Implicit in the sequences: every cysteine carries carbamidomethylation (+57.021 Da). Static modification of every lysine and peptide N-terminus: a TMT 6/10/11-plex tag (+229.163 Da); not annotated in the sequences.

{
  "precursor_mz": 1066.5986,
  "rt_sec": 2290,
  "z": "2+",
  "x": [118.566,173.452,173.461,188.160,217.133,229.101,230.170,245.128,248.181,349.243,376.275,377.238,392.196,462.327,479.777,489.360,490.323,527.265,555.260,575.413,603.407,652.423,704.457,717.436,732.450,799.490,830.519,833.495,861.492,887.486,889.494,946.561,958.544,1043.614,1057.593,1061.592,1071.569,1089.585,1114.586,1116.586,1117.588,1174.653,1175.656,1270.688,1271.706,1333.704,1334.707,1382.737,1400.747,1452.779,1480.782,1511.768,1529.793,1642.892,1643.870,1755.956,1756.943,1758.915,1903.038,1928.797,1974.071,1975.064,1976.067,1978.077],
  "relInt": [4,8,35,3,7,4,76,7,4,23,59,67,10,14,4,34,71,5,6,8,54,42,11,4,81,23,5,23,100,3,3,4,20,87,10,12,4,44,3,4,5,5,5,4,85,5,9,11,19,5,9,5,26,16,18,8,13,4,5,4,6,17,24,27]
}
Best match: FLLEEPMPFFYLK
Certainty: almost certain
Runners-up: n/a
Mods: only the fixed ones
Share of listed intensity explained: 82%
Cleavages seen: 12 of 12
Source protein: Lymphocyte antigen 6K (LY6K, Q17RY6)
Protein positions: 102-114
Precursor neutral mass: 2131.183 Da
Order not fixed by the main ion series: none
Annotation:
217.13,internal PF-CO
229.10,internal PM
230.17,tag ion
245.13,internal PF
349.24,a1
376.28,y1
377.24,b1
392.20,internal PFF
462.33,a2
489.36,y2
490.32,b2
555.26,internal PFFY
575.41,a3
603.41,b3
652.42,y3
704.46,a4
732.45,b4
799.49,y4
833.50,a5
861.49,b5
946.56,y5
958.54,b6
1043.61,y6
1057.59,p-H2O++
1061.59,a7
1071.57,b7-H2O
1089.59,b7
1174.65,y7
1175.66,y7 isotope
1271.71,y8
1333.70,b9
1382.74,y9-H2O
1400.75,y9
1452.78,a10
1480.78,b10
1511.77,y10-H2O
1529.79,y10
1755.96,y12

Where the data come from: Organism(s): Homo sapiens. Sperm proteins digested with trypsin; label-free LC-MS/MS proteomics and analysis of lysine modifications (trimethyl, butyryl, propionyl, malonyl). Conditions of this sample: material: sperm from semen; clinical group: normal. The sample was digested using trypsin. The instrument was Orbitrap Fusion, and the fragmentation method was HCD.